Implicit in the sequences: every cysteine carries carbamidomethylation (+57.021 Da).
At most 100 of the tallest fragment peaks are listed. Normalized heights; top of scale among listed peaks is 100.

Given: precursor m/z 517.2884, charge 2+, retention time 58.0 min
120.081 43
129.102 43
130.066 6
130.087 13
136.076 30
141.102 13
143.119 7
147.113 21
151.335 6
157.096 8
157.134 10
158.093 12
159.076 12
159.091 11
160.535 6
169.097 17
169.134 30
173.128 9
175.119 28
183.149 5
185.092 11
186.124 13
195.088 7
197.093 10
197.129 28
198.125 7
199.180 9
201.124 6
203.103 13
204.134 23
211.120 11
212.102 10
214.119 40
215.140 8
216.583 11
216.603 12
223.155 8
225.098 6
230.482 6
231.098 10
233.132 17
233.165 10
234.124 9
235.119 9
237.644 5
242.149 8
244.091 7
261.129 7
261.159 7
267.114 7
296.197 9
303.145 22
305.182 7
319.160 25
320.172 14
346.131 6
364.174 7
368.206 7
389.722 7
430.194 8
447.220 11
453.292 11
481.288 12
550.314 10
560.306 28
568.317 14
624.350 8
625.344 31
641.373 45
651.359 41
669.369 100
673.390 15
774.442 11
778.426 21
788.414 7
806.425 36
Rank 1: VNFILQDGK
How sure: confident, 99%
Calculated mass: 1032.5604 Da; Mass error: +1.8 ppm; Explained intensity: 25%; Backbone bonds with an ion: 7 of 8; Observed mass: 1032.562 Da; Order taken from the database: V1-N2
Matched peaks: {"120.081": "imm(F)", "129.102": "y1-H2O", "130.087": "y1-NH3", "147.113": "y1", "186.124": "a2", "197.093": "b2-NH3", "204.134": "y2", "214.119": "b2", "319.160": "y3", "430.194": "y4-NH3", "447.220": "y4", "560.306": "y5", "673.390": "y6"}

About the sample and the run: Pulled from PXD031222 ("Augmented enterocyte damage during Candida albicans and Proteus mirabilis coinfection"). The study's record names Candida albicans and Proteus mirabilis HI4320. Experimental condition: strain: HI4320; medium: KBM cell culture medium; treatment: none (unconditioned medium); time: 5 h. The digestion used trypsin. Mass spectrometer: Q Exactive HF.